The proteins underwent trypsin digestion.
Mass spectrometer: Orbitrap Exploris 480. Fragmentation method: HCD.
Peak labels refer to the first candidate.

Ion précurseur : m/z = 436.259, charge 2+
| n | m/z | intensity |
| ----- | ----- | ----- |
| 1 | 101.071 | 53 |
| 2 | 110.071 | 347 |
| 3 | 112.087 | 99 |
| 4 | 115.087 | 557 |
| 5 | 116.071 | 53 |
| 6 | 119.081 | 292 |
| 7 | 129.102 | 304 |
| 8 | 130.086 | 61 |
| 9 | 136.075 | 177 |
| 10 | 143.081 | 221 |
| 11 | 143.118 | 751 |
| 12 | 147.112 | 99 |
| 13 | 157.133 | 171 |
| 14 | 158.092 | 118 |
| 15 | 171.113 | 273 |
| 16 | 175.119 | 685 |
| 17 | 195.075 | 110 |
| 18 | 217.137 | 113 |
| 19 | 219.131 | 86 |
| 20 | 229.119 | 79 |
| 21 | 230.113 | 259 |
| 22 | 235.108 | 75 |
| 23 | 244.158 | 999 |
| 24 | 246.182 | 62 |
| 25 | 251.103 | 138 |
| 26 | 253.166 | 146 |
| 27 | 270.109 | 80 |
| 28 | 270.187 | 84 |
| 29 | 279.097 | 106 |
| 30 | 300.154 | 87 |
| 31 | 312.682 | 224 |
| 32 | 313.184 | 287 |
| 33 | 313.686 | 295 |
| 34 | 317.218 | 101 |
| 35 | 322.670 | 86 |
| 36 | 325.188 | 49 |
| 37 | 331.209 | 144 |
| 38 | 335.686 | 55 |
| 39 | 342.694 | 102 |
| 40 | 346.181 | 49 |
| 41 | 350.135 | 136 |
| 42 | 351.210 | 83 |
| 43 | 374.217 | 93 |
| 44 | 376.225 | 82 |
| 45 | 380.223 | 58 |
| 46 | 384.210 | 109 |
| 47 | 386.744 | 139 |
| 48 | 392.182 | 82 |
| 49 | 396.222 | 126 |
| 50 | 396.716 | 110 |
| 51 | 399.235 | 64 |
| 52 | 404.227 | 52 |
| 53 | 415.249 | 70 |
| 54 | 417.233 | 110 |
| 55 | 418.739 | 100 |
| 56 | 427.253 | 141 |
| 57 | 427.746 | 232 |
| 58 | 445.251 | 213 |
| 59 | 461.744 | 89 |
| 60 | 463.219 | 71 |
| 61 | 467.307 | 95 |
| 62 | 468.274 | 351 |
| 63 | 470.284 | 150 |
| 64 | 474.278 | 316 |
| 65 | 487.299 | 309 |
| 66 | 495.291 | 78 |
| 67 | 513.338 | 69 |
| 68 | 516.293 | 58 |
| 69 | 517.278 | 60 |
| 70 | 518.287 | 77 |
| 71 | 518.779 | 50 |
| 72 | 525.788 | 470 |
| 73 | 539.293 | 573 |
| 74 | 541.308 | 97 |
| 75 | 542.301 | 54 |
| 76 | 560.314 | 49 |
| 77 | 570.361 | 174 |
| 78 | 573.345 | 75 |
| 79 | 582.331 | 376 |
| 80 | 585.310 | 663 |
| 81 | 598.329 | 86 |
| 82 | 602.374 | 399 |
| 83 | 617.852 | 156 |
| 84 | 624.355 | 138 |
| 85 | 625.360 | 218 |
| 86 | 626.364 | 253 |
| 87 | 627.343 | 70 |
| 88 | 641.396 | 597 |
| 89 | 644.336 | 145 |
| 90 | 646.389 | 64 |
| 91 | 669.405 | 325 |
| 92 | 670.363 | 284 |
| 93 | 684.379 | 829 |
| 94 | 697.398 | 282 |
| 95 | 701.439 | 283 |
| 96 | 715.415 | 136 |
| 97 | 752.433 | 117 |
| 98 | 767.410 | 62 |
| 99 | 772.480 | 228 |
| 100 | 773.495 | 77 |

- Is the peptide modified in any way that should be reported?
  Nope.

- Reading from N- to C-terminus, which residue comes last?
  Arginine (R)

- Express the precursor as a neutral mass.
  870.503 Da, obtained as 2 × (m/z − 1.00728).

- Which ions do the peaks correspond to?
  244.158 -> y4^2+; 684.379 -> y6-NH3; 143.118 -> a2; 175.119 -> y1; 585.310 -> y5-NH3; 669.405 -> a7; 697.398 -> b7; 171.113 -> b2; 427.746 -> prec-NH3^2+; 470.284 -> y4-NH3; 331.209 -> y3; 427.253 -> prec-H2O^2+; 158.092 -> y1-NH3; 342.694 -> y6-NH3^2+; 112.087 -> R-NH3 immonium; 541.308 -> b5; 598.329 -> b6; 351.210 -> y6^2+; 399.235 -> y7-NH3^2+

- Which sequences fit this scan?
  * GLVDRGVR, fairly confident, 90%
Looks chimeric with: TQAGPVAVK [z=2] - 147.112 -> y1; 230.113 -> b2; 246.182 -> y2; 317.218 -> y3; 513.338 -> y5; 570.361 -> y6; 641.396 -> y7